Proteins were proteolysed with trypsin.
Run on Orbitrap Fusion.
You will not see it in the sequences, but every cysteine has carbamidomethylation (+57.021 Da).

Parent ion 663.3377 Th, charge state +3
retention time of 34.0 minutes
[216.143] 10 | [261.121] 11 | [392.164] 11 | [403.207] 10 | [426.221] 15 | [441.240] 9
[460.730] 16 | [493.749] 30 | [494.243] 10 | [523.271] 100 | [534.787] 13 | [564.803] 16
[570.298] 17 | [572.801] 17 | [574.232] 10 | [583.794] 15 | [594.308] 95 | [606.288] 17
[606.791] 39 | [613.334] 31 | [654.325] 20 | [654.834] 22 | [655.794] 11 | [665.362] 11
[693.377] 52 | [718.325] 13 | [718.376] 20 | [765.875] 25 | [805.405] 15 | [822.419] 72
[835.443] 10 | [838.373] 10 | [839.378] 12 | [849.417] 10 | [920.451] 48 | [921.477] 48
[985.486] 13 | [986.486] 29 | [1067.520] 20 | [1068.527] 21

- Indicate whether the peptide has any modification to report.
  None.

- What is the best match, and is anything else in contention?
  SKIEPYMAFVEVAPHNR
P(correct): 99%

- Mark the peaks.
  523.271 -> y4, 594.308 -> y5, 822.419 -> y7, 693.377 -> y6, 921.477 -> y8, 920.451 -> b8, 765.875 -> y13++, 1068.527 -> b9 isotope, 718.376 -> b6, 1067.520 -> b9, 570.298 -> y10++, 460.730 -> b8++, 426.221 -> y3, 583.794 -> b10++, 534.787 -> y9++, 392.164 -> internal-PYM, 261.121 -> internal-PY, 849.417 -> b7

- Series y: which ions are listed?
  y3, y4, y5, y6, y7, y8, y9, y10 and y13.